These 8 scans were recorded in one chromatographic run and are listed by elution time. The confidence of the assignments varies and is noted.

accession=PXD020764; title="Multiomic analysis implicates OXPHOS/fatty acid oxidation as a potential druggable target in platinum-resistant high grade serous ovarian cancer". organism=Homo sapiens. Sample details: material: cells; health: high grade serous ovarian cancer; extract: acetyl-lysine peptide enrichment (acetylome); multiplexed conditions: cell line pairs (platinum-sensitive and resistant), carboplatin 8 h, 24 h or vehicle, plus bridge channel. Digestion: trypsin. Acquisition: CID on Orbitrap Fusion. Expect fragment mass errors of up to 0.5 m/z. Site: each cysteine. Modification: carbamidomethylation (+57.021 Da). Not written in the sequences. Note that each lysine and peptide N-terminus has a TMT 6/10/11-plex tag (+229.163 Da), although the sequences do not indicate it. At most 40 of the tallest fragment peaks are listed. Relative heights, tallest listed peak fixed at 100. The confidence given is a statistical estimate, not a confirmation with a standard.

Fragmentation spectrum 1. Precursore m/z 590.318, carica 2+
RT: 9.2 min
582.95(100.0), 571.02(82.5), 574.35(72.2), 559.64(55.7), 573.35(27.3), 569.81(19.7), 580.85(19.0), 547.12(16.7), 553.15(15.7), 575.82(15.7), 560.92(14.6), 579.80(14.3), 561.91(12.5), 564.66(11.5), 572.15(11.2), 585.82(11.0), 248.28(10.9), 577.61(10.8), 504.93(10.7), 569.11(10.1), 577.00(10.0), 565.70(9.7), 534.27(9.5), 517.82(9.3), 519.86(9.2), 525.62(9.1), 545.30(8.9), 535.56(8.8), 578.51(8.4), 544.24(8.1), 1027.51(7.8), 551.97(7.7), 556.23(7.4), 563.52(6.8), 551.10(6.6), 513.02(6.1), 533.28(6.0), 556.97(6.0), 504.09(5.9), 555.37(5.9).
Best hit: no reliable match

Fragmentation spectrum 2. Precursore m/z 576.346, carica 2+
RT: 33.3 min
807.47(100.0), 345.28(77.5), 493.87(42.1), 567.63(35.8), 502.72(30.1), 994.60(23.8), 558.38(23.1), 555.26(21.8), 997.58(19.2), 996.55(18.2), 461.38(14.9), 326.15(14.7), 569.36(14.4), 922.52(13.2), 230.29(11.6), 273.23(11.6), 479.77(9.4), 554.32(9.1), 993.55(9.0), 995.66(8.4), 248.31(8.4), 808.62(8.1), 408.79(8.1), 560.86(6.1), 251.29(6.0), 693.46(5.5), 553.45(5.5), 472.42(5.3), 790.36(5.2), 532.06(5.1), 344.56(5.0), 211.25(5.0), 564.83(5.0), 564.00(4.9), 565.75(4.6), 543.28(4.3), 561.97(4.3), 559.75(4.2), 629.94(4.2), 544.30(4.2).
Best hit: no confident match

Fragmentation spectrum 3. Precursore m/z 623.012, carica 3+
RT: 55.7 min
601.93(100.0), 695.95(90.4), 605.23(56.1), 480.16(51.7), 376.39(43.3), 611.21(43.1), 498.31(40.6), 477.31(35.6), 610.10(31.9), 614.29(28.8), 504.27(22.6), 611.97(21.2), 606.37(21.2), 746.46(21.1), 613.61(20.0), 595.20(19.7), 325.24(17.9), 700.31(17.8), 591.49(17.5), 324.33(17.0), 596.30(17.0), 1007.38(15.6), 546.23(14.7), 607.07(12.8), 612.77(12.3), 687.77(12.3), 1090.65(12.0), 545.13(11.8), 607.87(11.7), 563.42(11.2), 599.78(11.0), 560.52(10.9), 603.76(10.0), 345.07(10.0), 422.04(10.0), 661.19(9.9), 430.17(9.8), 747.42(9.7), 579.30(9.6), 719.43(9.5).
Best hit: EAIAVFMEHSFK
Estimated confidence: 60%
Also possible: other (40%)
Peak annotations:
mz,ion
480.16,y10^3+
376.39,y1
610.10,y3
614.29,b4
504.27,y6^2+
746.46,b11^2+
1007.38,y6
430.17,b2
719.43,y10^2+

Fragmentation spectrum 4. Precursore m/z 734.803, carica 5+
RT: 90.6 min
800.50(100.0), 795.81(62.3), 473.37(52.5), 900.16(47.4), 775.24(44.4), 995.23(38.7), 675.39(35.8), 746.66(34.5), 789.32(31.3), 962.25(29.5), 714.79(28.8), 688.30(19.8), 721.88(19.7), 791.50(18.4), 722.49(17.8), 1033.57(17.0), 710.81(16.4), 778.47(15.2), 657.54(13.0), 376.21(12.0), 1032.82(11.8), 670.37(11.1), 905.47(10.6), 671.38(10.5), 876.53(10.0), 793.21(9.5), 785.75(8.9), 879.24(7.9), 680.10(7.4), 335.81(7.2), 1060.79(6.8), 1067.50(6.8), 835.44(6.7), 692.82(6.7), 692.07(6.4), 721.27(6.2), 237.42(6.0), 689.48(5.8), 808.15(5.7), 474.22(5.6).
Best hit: unassigned

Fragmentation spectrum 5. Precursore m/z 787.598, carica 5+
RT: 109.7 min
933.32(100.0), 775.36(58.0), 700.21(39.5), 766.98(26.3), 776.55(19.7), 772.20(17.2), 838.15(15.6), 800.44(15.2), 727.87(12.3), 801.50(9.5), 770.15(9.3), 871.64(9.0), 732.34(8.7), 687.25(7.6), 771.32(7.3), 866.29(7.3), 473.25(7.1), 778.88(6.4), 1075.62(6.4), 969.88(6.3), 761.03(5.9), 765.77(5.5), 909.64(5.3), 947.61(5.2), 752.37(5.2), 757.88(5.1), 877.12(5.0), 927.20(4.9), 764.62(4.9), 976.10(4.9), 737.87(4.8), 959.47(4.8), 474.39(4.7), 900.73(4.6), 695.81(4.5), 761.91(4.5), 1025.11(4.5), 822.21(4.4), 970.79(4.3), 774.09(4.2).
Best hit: no reliable match

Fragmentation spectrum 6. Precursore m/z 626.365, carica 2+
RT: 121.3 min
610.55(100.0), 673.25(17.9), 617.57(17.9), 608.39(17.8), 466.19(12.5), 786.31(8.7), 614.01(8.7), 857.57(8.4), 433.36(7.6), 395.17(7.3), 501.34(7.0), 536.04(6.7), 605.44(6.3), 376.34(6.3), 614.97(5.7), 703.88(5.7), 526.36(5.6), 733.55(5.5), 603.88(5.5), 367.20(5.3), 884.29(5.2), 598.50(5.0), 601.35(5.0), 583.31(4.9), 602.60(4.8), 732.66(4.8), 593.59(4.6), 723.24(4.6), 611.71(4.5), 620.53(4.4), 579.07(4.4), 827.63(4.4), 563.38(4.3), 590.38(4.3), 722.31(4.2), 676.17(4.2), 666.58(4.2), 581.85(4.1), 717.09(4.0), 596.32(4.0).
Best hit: no reliable match

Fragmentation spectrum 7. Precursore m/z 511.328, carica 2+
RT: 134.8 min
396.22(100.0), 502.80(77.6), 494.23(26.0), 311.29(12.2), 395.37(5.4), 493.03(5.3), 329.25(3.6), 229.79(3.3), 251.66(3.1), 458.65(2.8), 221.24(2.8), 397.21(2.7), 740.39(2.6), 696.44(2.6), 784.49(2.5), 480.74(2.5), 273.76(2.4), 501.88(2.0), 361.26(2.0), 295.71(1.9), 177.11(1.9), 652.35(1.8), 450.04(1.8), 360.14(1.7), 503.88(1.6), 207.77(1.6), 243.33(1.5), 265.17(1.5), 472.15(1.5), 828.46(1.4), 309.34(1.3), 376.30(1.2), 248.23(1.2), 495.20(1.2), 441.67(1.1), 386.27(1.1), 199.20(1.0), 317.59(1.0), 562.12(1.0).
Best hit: unidentified

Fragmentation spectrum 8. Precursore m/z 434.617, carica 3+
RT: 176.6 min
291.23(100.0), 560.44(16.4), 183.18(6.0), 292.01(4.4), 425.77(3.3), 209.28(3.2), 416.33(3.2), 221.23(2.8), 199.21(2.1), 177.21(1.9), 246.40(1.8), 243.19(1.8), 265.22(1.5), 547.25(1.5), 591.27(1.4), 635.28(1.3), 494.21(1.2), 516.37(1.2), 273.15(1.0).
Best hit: no reliable match